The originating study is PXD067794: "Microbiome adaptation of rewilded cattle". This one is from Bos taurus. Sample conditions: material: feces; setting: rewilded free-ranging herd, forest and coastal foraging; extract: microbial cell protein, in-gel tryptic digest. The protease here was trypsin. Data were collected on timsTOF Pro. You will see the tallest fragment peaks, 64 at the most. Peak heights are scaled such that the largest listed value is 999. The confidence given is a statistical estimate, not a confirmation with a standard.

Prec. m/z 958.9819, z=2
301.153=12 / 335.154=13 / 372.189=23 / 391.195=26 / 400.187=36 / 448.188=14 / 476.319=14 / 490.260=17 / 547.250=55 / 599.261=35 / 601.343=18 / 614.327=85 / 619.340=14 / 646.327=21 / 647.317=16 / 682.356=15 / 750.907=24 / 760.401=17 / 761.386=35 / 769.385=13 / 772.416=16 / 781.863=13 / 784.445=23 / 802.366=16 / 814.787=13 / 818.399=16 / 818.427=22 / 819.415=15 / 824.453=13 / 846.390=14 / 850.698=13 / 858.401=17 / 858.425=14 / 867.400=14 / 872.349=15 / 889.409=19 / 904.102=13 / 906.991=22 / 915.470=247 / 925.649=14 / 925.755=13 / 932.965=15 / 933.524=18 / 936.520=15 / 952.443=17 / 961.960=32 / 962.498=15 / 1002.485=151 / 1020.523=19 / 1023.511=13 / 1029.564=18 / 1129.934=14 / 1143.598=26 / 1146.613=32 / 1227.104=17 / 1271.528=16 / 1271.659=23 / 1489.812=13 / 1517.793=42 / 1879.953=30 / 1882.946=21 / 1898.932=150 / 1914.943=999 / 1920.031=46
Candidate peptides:
1) GGADVFVENLPGFPDNIR (strong)
Chemical formula: C86H129N23O27
Calculated monoisotopic mass: 1915.9428 Da
Precursor mass error: +3.3 ppm
Bond coverage: 8 of 17
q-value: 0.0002
Source protein: Adipocyte plasma membrane-associated protein (APMAP, Q3T0E5)
Position in protein: 291-308
Observed mass: 1915.949 Da
Matched peaks: 614.327 = y_5+, 761.386 = y_6+, 818.427 = y_7+, 915.470 = y_8+, 1271.659 = y_11+, 1517.793 = y_13+, 400.187 = b_5+, 547.250 = b_6+, 646.327 = b_7+, 889.409 = b_9+, 1002.485 = b_10+, 372.189 = a_5+